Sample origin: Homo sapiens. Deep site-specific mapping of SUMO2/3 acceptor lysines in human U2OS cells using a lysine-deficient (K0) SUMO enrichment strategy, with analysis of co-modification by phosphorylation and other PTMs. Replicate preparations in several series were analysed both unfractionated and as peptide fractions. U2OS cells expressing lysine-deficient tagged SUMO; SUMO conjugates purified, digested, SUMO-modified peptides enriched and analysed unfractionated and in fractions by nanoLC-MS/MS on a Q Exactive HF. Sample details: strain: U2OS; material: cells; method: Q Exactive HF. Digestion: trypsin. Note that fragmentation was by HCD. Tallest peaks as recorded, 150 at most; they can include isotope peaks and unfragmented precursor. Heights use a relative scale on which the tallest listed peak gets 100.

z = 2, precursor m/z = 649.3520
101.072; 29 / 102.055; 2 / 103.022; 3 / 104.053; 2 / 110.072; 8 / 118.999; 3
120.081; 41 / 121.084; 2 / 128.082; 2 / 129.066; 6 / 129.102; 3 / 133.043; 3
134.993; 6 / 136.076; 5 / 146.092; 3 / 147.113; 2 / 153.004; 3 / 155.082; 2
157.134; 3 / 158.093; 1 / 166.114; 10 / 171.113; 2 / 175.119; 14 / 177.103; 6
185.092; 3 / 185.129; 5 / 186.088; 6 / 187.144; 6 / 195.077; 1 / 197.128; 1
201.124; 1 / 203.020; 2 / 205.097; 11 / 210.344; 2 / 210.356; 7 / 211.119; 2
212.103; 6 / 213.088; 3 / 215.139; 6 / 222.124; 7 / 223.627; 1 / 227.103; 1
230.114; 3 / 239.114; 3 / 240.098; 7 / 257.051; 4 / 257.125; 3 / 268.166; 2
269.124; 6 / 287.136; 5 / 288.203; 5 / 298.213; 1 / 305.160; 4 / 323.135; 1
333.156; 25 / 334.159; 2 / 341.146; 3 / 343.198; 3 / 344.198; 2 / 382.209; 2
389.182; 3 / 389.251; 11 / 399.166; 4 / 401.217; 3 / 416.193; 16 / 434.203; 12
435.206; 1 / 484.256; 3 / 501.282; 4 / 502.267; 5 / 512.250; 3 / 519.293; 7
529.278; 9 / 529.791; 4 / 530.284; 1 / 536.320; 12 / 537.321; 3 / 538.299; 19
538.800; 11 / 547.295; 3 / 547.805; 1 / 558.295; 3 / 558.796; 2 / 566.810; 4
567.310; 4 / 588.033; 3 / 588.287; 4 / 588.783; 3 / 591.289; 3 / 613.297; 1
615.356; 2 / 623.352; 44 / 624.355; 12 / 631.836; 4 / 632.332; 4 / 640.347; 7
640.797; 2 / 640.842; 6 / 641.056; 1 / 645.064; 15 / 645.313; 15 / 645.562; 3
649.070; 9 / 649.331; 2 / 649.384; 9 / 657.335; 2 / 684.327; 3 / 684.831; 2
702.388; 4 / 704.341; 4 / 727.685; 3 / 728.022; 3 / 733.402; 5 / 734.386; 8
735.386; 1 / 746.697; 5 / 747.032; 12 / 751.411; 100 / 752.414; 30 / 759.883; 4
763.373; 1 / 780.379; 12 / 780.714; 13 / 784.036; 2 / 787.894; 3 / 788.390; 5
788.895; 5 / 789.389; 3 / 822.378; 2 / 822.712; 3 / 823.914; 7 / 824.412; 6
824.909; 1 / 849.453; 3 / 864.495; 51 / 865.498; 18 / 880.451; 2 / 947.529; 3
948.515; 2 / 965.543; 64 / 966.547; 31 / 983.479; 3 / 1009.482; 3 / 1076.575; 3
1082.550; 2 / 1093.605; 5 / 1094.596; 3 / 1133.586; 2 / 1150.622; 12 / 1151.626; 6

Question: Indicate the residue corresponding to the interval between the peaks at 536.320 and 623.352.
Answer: The difference is 87.032, which corresponds to serine (S), residue mass 87.032.

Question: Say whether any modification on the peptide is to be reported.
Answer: Nope.

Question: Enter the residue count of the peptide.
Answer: 11 residues long.

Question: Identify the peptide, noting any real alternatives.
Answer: FGQTIQSFTLR, probability 99%

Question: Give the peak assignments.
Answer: 101.072 is imm. Q, 120.081 is imm. F, 121.084 is imm. F isotope, 158.093 is y_1-NH3, 175.119 is y_1, 177.103 is a_2, 186.088 is int. GQ, 187.144 is int. TI-CO, 197.128 is int. TI-H2O, 205.097 is b_2, 212.103 is int. QT-H2O, 215.139 is int. TI, 230.114 is int. QT, 269.124 is int. GQT-H2O, 287.136 is int. GQT, 288.203 is y_2, 305.160 is a_3, 333.156 is b_3, 334.159 is b_3 isotope, 343.198 is int. QTI, 389.251 is y_3, 416.193 is b_4-H2O, 434.203 is b_4, 435.206 is b_4 isotope, 519.293 is y_4-NH3, 529.278 is b_5-H2O, 530.284 is b_5-H2O isotope, 536.320 is y_4, 537.321 is y_4 isotope, 538.299 is y_9-H2O^2, 538.800 is y_9-H2O^2 isotope, 566.810 is y_10-H2O^2, 567.310 is y_10-H2O^2 isotope, 623.352 is y_5, 624.355 is y_5 isotope, 640.347 is p-H2O^2, 657.335 is b_6-H2O, 733.402 is y_6-H2O, 734.386 is y_6-NH3, 735.386 is y_6-NH3 isotope, 751.411 is y_6, 752.414 is y_6 isotope, 864.495 is y_7, 865.498 is y_7 isotope, 947.529 is y_8-H2O, 948.515 is y_8-NH3, 965.543 is y_8, 966.547 is y_8 isotope, 1076.575 is y_9-NH3, 1093.605 is y_9, 1133.586 is y_10-NH3, 1150.622 is y_10, 1151.626 is y_10 isotope

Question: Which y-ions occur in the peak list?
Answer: y1, y2, y3, y4, y5, y6, y7, y8, y9 and y10.

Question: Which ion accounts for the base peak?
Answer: At m/z 751.411 the ion is y_6, which denotes the last 6 residues (QSFTLR), charge 1+.